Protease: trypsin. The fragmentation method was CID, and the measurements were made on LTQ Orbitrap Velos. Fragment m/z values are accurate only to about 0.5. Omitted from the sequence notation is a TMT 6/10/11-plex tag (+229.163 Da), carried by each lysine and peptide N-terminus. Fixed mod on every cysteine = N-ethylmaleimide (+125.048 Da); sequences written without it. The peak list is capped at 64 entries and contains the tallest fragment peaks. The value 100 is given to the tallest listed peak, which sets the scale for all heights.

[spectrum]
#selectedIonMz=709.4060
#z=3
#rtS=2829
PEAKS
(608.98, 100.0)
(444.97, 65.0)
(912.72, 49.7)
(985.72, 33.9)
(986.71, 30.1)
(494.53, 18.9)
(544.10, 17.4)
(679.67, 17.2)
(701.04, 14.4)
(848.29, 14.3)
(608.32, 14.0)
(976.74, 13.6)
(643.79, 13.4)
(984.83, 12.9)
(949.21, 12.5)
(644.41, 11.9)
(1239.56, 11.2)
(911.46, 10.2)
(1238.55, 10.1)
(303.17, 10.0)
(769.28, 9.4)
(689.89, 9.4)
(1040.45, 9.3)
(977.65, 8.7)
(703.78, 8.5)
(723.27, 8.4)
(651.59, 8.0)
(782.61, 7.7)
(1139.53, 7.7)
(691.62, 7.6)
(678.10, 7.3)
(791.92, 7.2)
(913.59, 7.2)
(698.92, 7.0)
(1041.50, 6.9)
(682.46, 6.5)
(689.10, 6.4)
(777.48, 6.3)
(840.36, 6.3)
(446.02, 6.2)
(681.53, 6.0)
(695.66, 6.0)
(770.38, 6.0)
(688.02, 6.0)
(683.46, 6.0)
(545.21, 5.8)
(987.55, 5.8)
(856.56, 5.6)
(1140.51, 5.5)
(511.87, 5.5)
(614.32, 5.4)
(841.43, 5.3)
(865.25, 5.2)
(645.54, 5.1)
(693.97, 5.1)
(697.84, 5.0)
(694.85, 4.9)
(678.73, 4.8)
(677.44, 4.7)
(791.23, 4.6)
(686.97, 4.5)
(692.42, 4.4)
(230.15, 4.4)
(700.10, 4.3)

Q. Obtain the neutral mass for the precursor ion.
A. With 1.00728 as the proton mass, (m/z − 1.00728) × 3 = 2125.196 Da.

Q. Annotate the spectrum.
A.
m/z 303.17: y2
m/z 444.97: b4^2
m/z 494.53: b5^2
m/z 544.10: b6^2
m/z 608.32: b7^2
m/z 643.79: b8^2
m/z 677.44: y12^2
m/z 679.67: b9^2
m/z 682.46: y5
m/z 723.27: b10^2
m/z 769.28: y6
m/z 770.38: y6+i
m/z 840.36: y7
m/z 848.29: b12^2
m/z 911.46: y8
m/z 912.72: b13^2
m/z 976.74: b14^2
m/z 1040.45: y9
m/z 1041.50: y9+i
m/z 1139.53: y10
m/z 1140.51: y10+i
m/z 1238.55: y11

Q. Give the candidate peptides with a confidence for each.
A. SVKDVVEAASHIEQR 99%